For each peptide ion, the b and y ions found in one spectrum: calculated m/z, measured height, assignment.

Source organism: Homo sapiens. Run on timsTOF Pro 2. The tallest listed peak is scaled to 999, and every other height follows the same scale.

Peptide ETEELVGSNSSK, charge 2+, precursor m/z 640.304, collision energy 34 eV
234.14: 509 y2
360.14: 372 b3
489.18: 663 b4
522.25: 227 y5
579.27: 645 y6
602.27: 354 b5
678.34: 726 y7
701.34: 164 b6
791.43: 999 y8
920.47: 336 y9
1049.51: 936 y10

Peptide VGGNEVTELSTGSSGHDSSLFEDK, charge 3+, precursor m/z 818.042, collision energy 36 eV
328.16: 447 b4
391.18: 315 y3
413.20: 911 y7 2+
457.20: 745 b5
538.25: 88 y4
539.25: 412 y9 2+
556.27: 394 b6
733.82: 824 y14 2+
738.37: 403 y6
777.34: 885 y15 2+
786.36: 692 b8
814.36: 412 b17 2+
825.40: 438 y7
833.88: 833 y16 2+
898.40: 648 y17 2+
940.43: 622 y8
948.93: 648 y18 2+
986.48: 964 b10
998.46: 999 y19 2+
1062.98: 657 y20 2+
1148.51: 535 y22 2+
1177.02: 614 y23 2+
1308.57: 289 y12
1365.59: 517 y13
1553.67: 272 y15

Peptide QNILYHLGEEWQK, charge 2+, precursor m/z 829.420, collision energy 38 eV
275.17: 739 y2
356.19: 470 b3
461.25: 539 y3
469.28: 769 b4
590.29: 529 y4
632.34: 519 b5
719.34: 929 y5
776.36: 450 y6
882.48: 310 b7
889.44: 639 y7
939.50: 400 b8
1026.50: 999 y8
1068.55: 460 b9
1189.56: 919 y9
1197.59: 749 b10
1302.65: 300 y10
1383.67: 480 b11
1415.73: 240 y11